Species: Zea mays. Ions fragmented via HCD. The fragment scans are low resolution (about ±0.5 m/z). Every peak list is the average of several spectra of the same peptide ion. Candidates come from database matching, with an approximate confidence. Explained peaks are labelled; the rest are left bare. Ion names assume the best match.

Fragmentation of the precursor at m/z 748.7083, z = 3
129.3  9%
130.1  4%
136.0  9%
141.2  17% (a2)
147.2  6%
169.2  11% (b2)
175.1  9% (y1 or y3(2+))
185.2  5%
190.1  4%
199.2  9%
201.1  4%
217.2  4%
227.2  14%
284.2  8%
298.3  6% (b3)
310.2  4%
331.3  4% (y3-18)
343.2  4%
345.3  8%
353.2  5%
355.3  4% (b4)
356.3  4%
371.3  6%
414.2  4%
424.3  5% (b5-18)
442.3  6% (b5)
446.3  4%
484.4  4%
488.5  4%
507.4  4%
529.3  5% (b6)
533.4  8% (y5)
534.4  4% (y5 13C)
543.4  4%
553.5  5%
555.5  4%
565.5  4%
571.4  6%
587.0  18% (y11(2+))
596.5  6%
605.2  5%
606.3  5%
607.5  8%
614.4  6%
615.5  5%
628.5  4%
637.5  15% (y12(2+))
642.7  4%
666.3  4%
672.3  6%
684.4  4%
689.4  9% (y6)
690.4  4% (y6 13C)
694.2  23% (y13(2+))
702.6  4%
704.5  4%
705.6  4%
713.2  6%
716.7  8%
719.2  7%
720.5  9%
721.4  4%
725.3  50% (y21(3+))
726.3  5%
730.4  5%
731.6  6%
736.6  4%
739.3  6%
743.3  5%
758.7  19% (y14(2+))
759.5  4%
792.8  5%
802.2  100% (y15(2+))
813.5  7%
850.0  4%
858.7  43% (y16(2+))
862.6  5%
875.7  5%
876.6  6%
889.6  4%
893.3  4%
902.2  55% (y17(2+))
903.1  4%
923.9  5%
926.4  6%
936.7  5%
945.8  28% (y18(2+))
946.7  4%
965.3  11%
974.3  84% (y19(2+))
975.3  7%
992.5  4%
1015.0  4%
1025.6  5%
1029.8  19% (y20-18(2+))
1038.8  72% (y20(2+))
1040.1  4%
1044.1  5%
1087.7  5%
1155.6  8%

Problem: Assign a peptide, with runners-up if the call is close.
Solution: APEGSSISELTPLASDRPSSSR [very strong, 99%]

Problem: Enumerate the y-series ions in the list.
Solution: y5, y6, y11, y12, y13, y14, y15, y16, y17, y18, y19, y20 and y21.

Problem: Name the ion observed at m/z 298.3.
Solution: m/z 298.3 is labelled b3, which refers to the first 3 residues (APE), charge 1+.

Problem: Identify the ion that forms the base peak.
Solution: That peak, m/z 802.2, is y15(2+): the last 15 residues (SELTPLASDRPSSSR), charge 2+.

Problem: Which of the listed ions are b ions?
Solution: b2, b3, b4, b5 and b6.